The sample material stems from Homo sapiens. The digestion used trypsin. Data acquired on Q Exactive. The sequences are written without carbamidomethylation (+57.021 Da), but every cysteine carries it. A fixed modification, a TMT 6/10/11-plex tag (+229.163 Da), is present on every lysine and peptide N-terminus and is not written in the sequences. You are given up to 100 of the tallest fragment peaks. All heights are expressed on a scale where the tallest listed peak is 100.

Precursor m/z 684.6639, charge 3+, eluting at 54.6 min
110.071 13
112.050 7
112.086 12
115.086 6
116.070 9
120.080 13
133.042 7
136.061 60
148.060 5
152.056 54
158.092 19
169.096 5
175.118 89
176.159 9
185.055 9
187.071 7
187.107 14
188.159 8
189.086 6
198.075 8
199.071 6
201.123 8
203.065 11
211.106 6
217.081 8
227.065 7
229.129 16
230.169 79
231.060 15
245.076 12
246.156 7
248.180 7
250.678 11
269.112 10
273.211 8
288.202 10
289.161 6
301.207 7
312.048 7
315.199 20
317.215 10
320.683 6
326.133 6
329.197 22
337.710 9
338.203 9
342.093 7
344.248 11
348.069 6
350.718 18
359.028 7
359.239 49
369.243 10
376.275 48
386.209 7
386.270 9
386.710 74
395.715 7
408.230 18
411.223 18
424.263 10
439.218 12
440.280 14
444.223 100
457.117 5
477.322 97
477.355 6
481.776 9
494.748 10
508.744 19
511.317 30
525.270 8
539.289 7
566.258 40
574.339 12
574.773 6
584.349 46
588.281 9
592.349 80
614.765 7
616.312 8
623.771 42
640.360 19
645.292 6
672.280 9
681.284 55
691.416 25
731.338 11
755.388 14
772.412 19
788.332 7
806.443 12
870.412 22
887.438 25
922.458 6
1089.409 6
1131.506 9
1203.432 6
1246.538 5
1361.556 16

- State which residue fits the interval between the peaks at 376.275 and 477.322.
  The interval measures 101.047 and matches threonine (T), residue mass 101.048.

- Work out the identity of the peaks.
  y1 +K at 376.275, y2 +T at 477.322, y3 +D at 592.349, y4 +V at 691.416, y5 +D at 806.443, b1 +R at 386.270, b4²⁺ +AAE at 329.197, b5 +D at 772.412, b5²⁺ at 386.710, b6 +D at 887.438, b6²⁺ at 444.223, b7²⁺ +E at 508.744, b8 +D at 1131.506, b8²⁺ at 566.258, b9 +D at 1246.538, b9²⁺ at 623.771, b10 +D at 1361.556, b10²⁺ at 681.284, b12²⁺ +VD at 788.332, y3-H2O at 574.339, b2-NH3 at 440.280, b3-NH3 at 511.317, b4-NH3 at 640.360, b4-NH3²⁺ at 320.683, b5-NH3 at 755.388, b6-NH3 at 870.412, b9-H2O²⁺ at 614.765, b10-H2O²⁺ at 672.280, int DT-CO at 189.086, int DT-H2O at 199.071, int DD-CO at 203.065, int DT at 217.081, int ED-H2O at 227.065, int DD at 231.060, int ED at 245.076, imm R-NH3 at 112.086, whole tag at 230.169

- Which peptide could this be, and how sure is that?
  RAAEDDEDDDVDTK (secure)